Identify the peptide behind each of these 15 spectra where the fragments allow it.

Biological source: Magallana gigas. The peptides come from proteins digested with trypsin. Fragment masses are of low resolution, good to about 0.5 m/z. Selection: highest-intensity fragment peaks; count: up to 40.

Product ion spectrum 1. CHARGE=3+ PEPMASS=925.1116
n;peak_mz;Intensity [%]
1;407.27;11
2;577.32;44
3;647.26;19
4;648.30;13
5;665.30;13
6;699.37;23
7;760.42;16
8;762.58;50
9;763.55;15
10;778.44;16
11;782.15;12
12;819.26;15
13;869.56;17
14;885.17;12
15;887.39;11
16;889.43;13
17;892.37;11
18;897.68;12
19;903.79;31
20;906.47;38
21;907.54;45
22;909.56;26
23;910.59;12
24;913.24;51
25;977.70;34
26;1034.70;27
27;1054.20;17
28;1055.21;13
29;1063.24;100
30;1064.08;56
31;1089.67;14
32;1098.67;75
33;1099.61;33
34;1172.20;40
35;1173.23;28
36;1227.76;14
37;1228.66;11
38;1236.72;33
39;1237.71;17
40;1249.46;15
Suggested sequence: NGEEM(+15.99)AGNTDTLPIDTSTPIPETKPK with an M+1 precursor
Estimated probability: 0.85
Not ruled out: n/a
Monoisotopic mass: 2771.3171 Da
Intensity explained: 54%
Backbone bonds with an ion: 10 of 25
Matched peaks: 577.32 [b5]; 699.37 [y6]; 762.58 [y14^2+]; 819.26 [b8 or y15^2+]; 869.56 [y16^2+]; 892.37 [a9 or y8-17]; 909.56 [y8]; 910.59 [y8 iso1]; 977.70 [y18^2+]; 1034.70 [y19^2+]; 1054.20 [y20-18^2+]; 1063.24 [y20^2+]; 1089.67 [y21-18^2+]; 1098.67 [y21^2+]; 1172.20 [y22^2+]; 1227.76 [y23-18^2+]; 1236.72 [y23^2+]; 1249.46 [b12]

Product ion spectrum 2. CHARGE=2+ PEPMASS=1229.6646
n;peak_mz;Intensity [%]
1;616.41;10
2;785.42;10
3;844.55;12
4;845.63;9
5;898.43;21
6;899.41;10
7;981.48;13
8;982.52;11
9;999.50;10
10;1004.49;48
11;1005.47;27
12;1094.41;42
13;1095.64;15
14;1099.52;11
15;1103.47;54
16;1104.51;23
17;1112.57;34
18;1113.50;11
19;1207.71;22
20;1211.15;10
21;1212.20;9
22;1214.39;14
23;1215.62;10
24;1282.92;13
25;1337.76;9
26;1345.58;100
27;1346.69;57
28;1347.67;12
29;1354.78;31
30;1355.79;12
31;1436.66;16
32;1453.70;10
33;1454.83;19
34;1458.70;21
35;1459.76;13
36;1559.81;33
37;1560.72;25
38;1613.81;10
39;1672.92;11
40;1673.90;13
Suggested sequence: IVDEISQLTLLEVC(+57.02)DLNELLK with an M+1 precursor
Estimated probability: 0.90
Not ruled out: n/a
Monoisotopic mass: 2456.3084 Da
Intensity explained: 79%
Backbone bonds with an ion: 8 of 20
Matched peaks: 616.41 [y5]; 785.42 [b7]; 844.55 [y7]; 898.43 [b8]; 899.41 [b8 iso1]; 981.48 [b9-18]; 999.50 [b9]; 1004.49 [y8]; 1005.47 [y8 iso1]; 1103.47 [y9]; 1104.51 [y9 iso1]; 1112.57 [b10]; 1113.50 [b10 iso1]; 1207.71 [b11-18]; 1337.76 [b12-17]; 1345.58 [y11]; 1346.69 [y11 iso1]; 1354.78 [b12]; 1355.79 [b12 iso1]; 1436.66 [b13-17]; 1453.70 [b13]; 1458.70 [y12]; 1459.76 [y12 iso1]; 1559.81 [y13]; 1560.72 [y13 iso1]; 1613.81 [b14]; 1672.92 [y14]; 1673.90 [y14 iso1]

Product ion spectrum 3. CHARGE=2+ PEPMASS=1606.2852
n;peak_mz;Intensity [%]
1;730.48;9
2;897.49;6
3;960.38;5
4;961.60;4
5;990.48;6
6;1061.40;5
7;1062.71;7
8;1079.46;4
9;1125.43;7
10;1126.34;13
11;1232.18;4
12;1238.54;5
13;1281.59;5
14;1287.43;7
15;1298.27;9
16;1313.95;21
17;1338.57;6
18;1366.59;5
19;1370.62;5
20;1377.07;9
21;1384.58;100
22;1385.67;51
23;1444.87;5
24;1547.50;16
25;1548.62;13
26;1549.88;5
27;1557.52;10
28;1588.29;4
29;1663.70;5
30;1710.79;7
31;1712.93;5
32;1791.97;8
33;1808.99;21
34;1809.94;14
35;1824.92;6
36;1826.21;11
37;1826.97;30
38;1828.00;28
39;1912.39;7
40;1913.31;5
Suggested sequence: LTGTVLYPDPEISNYYPPELSDEEIDLK with an M+1 precursor
Estimated probability: 0.90
Not ruled out: n/a
Monoisotopic mass: 3209.5544 Da
Intensity explained: 74%
Backbone bonds with an ion: 9 of 27
Protein match: Complex I-49kD (CGI_10009185, K1Q812)
Matched peaks: 730.48 [b7-18]; 960.38 [b9]; 1061.40 [y9]; 1126.34 [y19^2+]; 1232.18 [y21^2+]; 1281.59 [b12-18]; 1287.43 [y11]; 1313.95 [y22^2+]; 1366.59 [y12-18]; 1384.58 [y12]; 1385.67 [y12 iso1]; 1547.50 [y13]; 1548.62 [y13 iso1]; 1663.70 [b15]; 1710.79 [y14]; 1808.99 [b16-18]; 1809.94 [b16-18 iso1]; 1824.92 [y15]; 1826.97 [b16]; 1828.00 [b16 iso1]

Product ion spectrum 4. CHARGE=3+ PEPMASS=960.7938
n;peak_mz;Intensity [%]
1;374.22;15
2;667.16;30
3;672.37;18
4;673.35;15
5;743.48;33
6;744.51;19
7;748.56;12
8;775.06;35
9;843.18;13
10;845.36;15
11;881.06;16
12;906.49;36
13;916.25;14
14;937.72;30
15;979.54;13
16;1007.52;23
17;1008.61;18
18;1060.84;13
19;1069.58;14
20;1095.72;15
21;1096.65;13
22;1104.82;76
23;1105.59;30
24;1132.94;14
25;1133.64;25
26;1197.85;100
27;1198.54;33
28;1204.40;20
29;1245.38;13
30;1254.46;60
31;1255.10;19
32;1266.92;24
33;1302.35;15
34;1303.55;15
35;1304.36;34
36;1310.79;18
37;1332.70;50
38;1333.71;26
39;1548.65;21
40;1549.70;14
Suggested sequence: NC(+57.02)VIWGN(+0.98)HSSTQYPDLTYAVVNVGGK
Estimated probability: 0.70
Not ruled out: NC(+57.02)VIWGNHSSTQ(+0.98)YPDLTYAVVNVGGK, probability 0.30
Too few site-determining ions to place the modification firmly.
Protein match: Malate dehydrogenase (CGI_10015642, K1PU26)
Matched peaks for the leading candidate: 374.22 [b3]; 667.16 [y13^2+]; 672.37 [y7]; 743.48 [y8]; 744.51 [y8 iso1]; 748.56 [y14^2+]; 775.06 [b13^2+]; 845.36 [b7]; 881.06 [b15^2+]; 906.49 [y9]; 937.72 [b16^2+]; 1007.52 [y10]; 1008.61 [y10 iso1]; 1069.58 [b18^2+ or b9]; 1104.82 [y21^2+ or b19^2+]; 1197.85 [y22^2+]; 1204.40 [b21^2+]; 1254.46 [y23^2+]; 1310.79 [b23^2+]; 1332.70 [y13]; 1333.71 [y13 iso1]; 1548.65 [b13]; 1549.70 [b13 iso1]

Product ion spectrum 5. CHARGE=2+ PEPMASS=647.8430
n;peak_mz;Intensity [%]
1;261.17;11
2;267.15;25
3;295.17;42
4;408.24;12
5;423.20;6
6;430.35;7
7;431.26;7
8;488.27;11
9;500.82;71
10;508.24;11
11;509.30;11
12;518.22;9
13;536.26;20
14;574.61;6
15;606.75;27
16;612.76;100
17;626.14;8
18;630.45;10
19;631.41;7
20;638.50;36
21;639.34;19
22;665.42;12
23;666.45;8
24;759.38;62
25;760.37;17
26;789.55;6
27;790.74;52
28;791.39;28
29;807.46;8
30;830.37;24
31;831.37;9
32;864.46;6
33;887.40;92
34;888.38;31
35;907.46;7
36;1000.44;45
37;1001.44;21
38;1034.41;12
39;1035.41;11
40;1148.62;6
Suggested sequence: FFIGAN(+0.98)GVNINK
Estimated probability: 0.95
Not ruled out: n/a
Monoisotopic mass: 1293.6717 Da
Intensity explained: 64%
Backbone bonds with an ion: 7 of 11
Matched peaks: 261.17 [y2]; 267.15 [a2]; 295.17 [b2]; 408.24 [b3]; 488.27 [y4]; 500.82 [y10^2+]; 508.24 [a5]; 518.22 [b5-18]; 536.26 [b5]; 638.50 [parent-18^2+]; 759.38 [y7]; 760.37 [y7 iso1]; 789.55 [b8-18]; 807.46 [b8]; 830.37 [y8]; 831.37 [y8 iso1]; 887.40 [y9]; 888.38 [y9 iso1]; 1000.44 [y10]; 1001.44 [y10 iso1]; 1034.41 [b10]; 1148.62 [b11]

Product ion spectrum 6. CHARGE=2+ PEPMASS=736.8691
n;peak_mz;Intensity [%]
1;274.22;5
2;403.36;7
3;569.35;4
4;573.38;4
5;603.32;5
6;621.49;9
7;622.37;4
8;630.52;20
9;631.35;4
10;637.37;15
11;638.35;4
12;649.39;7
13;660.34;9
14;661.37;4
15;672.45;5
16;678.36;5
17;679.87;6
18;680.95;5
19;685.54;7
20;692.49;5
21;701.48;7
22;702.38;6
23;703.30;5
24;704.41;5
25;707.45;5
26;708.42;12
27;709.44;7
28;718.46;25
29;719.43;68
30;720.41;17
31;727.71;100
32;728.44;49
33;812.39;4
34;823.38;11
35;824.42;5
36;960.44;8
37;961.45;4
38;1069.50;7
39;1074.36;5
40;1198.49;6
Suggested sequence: LVNANHYAADEVR with an M+1 precursor
Estimated probability: 0.99
Not ruled out: n/a
Monoisotopic mass: 1470.7215 Da
Intensity explained: 44%
Backbone bonds with an ion: 9 of 12
Protein match: Spectrin alpha chain (CGI_10025721, K1R401)
Matched peaks: 274.22 [y2]; 573.38 [y10^2+]; 621.49 [y11-18^2+]; 630.52 [y11^2+]; 649.39 [b6]; 660.34 [y6]; 661.37 [y6 iso1]; 679.87 [y12^2+]; 727.71 [parent-18^2+]; 812.39 [b7]; 823.38 [y7]; 824.42 [y7 iso1]; 960.44 [y8]; 961.45 [y8 iso1]; 1069.50 [b10]; 1074.36 [y9]; 1198.49 [b11]

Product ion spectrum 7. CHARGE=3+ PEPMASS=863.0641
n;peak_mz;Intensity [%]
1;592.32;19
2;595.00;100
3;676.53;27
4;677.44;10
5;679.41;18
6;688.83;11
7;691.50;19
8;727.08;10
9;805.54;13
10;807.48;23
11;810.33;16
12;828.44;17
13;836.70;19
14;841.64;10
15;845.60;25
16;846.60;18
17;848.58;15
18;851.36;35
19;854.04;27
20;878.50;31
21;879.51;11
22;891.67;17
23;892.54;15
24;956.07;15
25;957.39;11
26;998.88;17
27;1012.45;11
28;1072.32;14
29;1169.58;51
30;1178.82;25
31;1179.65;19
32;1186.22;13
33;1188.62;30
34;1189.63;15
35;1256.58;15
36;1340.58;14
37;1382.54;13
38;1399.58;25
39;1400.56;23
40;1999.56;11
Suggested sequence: VNSDNFQSN(+0.98)GATYPGGVAQSFGGVGR
Estimated probability: 0.85
Not ruled out: n/a
Monoisotopic mass: 2586.1735 Da
Intensity explained: 61%
Backbone bonds with an ion: 11 of 25
Matched peaks: 592.32 [y6]; 595.00 [y13^2+]; 676.53 [y14^2+]; 679.41 [y7]; 691.50 [b13-18^2+]; 727.08 [y15^2+]; 805.54 [b7]; 807.48 [y8]; 848.58 [y18^2+]; 878.50 [y9]; 879.51 [y9 iso1]; 956.07 [y20^2+]; 998.88 [b20^2+]; 1072.32 [b21^2+]; 1169.58 [b24-18^2+]; 1178.82 [b24^2+ or y24-18^2+]; 1188.62 [y13]; 1189.63 [y13 iso1]; 1399.58 [b13]; 1400.56 [b13 iso1]

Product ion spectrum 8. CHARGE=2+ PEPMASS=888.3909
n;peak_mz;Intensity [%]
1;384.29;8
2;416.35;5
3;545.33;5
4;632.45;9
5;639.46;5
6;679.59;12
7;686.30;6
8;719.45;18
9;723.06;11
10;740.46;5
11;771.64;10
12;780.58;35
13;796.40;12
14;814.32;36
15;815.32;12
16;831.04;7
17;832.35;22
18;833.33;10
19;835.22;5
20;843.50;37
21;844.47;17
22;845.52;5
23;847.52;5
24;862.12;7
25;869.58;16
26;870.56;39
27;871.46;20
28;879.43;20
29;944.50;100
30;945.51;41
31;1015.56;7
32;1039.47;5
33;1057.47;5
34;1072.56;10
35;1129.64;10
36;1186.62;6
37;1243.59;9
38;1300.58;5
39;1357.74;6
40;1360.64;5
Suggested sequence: DTN(+0.98)SGGGGGGAPQSSELQR
Estimated probability: 0.95
Not ruled out: n/a
Monoisotopic mass: 1774.7718 Da
Intensity explained: 69%
Backbone bonds with an ion: 16 of 18
Matched peaks: 416.35 [y3]; 545.33 [y4]; 632.45 [y5]; 679.59 [y15^2+]; 686.30 [b9-18]; 719.45 [y6]; 723.06 [y16^2+]; 771.64 [y17-18^2+]; 780.58 [y17^2+]; 814.32 [b11-18]; 831.04 [y18^2+]; 832.35 [b11]; 833.33 [b11 iso1]; 847.52 [y7]; 879.43 [parent-18^2+]; 944.50 [y8]; 945.51 [y8 iso1]; 1015.56 [y9]; 1039.47 [b13-18]; 1057.47 [b13]; 1072.56 [y10]; 1129.64 [y11]; 1186.62 [y12]; 1243.59 [y13]; 1300.58 [y14]; 1357.74 [y15]; 1360.64 [b16]

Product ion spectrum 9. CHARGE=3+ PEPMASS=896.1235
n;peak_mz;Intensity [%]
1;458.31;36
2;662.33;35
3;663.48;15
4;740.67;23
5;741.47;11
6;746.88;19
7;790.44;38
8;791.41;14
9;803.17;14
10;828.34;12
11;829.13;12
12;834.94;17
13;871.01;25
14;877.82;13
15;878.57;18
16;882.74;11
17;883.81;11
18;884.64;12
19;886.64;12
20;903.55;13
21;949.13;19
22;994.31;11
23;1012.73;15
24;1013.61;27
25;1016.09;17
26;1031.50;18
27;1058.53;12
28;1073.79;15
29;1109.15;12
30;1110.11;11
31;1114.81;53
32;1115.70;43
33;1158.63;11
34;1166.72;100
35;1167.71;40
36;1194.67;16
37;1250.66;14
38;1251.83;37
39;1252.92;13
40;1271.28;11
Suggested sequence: IAAVN(+0.98)ADEHQSLGGQYQIQGFPTIK
Estimated probability: 0.90
Not ruled out: n/a
Monoisotopic mass: 2685.3398 Da
Intensity explained: 58%
Backbone bonds with an ion: 12 of 24
Matched peaks: 458.31 [y4]; 662.33 [y6]; 663.48 [y6 iso1]; 746.88 [b15^2+]; 790.44 [y7]; 791.41 [y7 iso1]; 828.34 [b16^2+]; 834.94 [y23^3+]; 903.55 [y8]; 949.13 [b18^2+]; 1016.09 [y18^2+]; 1031.50 [y9]; 1073.79 [y19^2+]; 1109.15 [y20^2+]; 1114.81 [b21^2+]; 1166.72 [y21^2+]; 1194.67 [y10]; 1250.66 [b12]; 1251.83 [y23^2+]

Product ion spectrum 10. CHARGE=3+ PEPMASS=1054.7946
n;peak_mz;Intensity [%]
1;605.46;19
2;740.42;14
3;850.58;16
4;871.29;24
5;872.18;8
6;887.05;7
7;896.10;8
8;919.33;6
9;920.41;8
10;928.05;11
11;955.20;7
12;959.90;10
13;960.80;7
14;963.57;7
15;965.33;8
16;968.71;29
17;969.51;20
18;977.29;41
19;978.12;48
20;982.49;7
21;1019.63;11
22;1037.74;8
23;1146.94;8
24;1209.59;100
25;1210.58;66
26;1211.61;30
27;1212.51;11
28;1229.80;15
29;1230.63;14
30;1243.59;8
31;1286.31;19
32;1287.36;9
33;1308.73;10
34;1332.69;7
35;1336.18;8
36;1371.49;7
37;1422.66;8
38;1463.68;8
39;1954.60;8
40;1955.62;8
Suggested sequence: YSQKDDLDYN(+0.98)GYNYNVPLQMYDNNSK
Estimated probability: 0.85
Not ruled out: n/a
Monoisotopic mass: 3161.3560 Da
Intensity explained: 54%
Backbone bonds with an ion: 6 of 25
Matched peaks: 605.46 [y10^2+]; 740.42 [y6]; 850.58 [y14^2+ or b7]; 871.29 [y7 or b14^2+]; 928.05 [b15^2+]; 968.71 [b16-18^2+]; 977.29 [b16^2+]; 982.49 [y8-17]; 1209.59 [y10]; 1210.58 [y10 iso1]; 1243.59 [b10]; 1308.73 [y11]; 1422.66 [y12]; 1463.68 [b12]

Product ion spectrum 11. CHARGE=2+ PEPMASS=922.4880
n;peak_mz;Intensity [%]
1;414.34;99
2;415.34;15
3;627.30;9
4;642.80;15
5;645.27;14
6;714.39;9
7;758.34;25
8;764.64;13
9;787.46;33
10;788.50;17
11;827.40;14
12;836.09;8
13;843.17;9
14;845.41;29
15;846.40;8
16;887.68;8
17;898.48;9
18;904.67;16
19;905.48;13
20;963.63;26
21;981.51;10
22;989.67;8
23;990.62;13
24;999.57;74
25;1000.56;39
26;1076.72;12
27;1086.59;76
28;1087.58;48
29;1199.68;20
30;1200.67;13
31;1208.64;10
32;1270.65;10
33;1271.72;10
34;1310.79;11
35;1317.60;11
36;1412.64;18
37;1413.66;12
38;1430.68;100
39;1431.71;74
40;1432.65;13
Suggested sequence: EISDEALSPDFLIPIGK
Estimated probability: 0.90
Not ruled out: n/a
Monoisotopic mass: 1842.9615 Da
Intensity explained: 80%
Backbone bonds with an ion: 7 of 16
Termini: one end was not made by the enzyme
Matched peaks: 414.34 [y4]; 415.34 [y4 iso1]; 627.30 [b6-18]; 645.27 [b6]; 758.34 [b7]; 787.46 [y7]; 788.50 [y7 iso1]; 827.40 [b8-18]; 845.41 [b8]; 846.40 [b8 iso1]; 981.51 [y9-18]; 999.57 [y9]; 1000.56 [y9 iso1]; 1086.59 [y10]; 1087.58 [y10 iso1]; 1199.68 [y11]; 1200.67 [y11 iso1]; 1270.65 [y12]; 1271.72 [y12 iso1]; 1317.60 [b12]; 1412.64 [b13-18]; 1413.66 [b13-18 iso1]; 1430.68 [b13]; 1431.71 [b13 iso1]

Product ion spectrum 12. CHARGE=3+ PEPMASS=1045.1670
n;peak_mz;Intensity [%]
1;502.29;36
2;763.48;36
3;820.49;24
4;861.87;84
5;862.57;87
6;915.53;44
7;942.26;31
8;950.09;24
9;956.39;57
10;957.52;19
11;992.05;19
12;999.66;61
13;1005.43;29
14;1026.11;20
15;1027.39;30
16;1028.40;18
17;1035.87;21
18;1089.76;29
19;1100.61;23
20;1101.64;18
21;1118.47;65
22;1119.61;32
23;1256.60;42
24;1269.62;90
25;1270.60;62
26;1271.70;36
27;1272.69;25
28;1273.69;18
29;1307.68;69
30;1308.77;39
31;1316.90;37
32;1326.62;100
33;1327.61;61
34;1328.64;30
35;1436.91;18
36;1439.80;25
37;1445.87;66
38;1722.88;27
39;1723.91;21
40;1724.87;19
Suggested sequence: SGFPIPEDIPFEDLSNASVIDTSNAN(+0.98)GTPK
Estimated probability: 0.55
Not ruled out: n/a
Matched peaks: 502.29 [b5]; 915.53 [b17^2+]; 950.09 [b18-18^2+]; 956.39 [b9]; 957.52 [b9 iso1]; 999.66 [b19-18^2+]; 1005.43 [y10]; 1089.76 [y21^2+]; 1100.61 [y11-18]; 1101.64 [y11-18 iso1]; 1118.47 [y11]; 1119.61 [y11 iso1]; 1316.90 [y25^2+]; 1436.91 [b28-18^2+]; 1445.87 [b28^2+]

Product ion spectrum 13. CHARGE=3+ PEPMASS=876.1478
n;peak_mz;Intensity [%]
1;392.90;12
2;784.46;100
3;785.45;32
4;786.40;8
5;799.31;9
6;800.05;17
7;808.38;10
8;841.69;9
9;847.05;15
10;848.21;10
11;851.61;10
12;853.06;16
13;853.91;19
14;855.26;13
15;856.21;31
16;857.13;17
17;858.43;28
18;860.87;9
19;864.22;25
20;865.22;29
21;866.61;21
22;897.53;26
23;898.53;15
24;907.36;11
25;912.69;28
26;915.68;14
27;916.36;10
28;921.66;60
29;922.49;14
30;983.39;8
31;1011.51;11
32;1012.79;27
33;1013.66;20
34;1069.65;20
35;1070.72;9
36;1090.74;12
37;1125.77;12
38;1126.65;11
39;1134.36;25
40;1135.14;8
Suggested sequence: FGGLLISFHPSIMQSLLPQLSSPR with an M+1 precursor
Estimated probability: 0.90
Not ruled out: n/a
Monoisotopic mass: 2624.4149 Da
Intensity explained: 51%
Backbone bonds with an ion: 5 of 23
Matched peaks: 392.90 [y7^2+]; 784.46 [y7]; 785.45 [y7 iso1]; 808.38 [b15^2+]; 856.21 [b16-18^2+]; 865.22 [b16^2+]; 897.53 [y8]; 898.53 [y8 iso1]; 912.69 [b17-18^2+]; 921.66 [b17^2+]; 1069.65 [b10 or y19^2+]; 1090.74 [b20^2+]; 1134.36 [b21^2+]

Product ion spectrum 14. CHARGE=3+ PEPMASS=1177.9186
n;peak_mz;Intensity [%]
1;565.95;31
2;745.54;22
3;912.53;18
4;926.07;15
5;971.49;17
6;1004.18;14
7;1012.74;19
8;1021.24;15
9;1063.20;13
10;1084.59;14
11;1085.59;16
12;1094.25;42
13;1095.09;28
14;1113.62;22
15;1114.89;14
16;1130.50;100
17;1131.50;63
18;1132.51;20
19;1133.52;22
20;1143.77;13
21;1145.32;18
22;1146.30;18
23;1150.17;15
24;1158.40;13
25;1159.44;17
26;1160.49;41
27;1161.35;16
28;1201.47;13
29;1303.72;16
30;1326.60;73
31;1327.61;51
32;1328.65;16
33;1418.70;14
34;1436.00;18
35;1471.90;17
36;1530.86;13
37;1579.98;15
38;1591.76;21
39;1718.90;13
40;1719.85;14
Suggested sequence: M(+15.99)LIPTVGIVDSNC(+57.02)NPTLVTYPVPGNDDSLDAVK with an M+1 precursor
Estimated probability: 0.45
Not ruled out: M(+15.99)LIPTVGIVDSNC(+57.02)NPTLVTYPVPGN(+0.98)DDSLDAVK, probability 0.10
A deamidated peptide is hard to tell from a heavier isotope of the unmodified one.
Matched peaks for the leading candidate: 565.95 [y11^2+]; 745.54 [y14^2+]; 912.53 [b17-18^2+ or a9]; 971.49 [b18^2+]; 1012.74 [b19-18^2+]; 1094.25 [b20-18^2+]; 1113.62 [y11-17]; 1130.50 [y11]; 1131.50 [y11 iso1]; 1201.47 [b22^2+]; 1326.60 [y13]; 1327.61 [y13 iso1]; 1530.86 [y29^2+ or b14]

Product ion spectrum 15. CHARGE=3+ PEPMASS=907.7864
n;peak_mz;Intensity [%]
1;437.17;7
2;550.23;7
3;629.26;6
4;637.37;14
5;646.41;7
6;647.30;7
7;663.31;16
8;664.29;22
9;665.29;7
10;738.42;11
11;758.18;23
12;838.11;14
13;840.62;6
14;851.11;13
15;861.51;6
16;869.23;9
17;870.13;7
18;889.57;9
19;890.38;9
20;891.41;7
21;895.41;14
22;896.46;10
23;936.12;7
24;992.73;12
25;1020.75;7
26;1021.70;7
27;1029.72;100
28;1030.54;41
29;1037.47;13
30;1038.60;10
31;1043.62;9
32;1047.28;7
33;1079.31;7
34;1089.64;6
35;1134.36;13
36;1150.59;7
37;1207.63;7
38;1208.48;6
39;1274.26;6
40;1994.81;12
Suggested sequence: TQGYNVPTAN(+0.98)C(+57.02)PGPILWLTSLFDR
Estimated probability: 0.55
Not ruled out: TQGYN(+0.98)VPTANC(+57.02)PGPILWLTSLFDR, probability 0.25; TQ(+0.98)GYNVPTANC(+57.02)PGPILWLTSLFDR, probability 0.15
Too few site-determining ions to place the modification firmly.
Matched peaks for the leading candidate: 437.17 [y3]; 550.23 [y4]; 637.37 [y5]; 646.41 [b6-17]; 663.31 [b6]; 738.42 [y6]; 758.18 [y13^2+]; 838.11 [y14^2+]; 851.11 [y7]; 861.51 [b8]; 895.41 [y15^2+]; 936.12 [b17^2+]; 992.73 [b18^2+]; 1029.72 [y18^2+]; 1037.47 [y8]; 1038.60 [y8 iso1]; 1047.28 [b10]; 1079.31 [y19^2+]; 1150.59 [y9]; 1274.26 [b23^2+]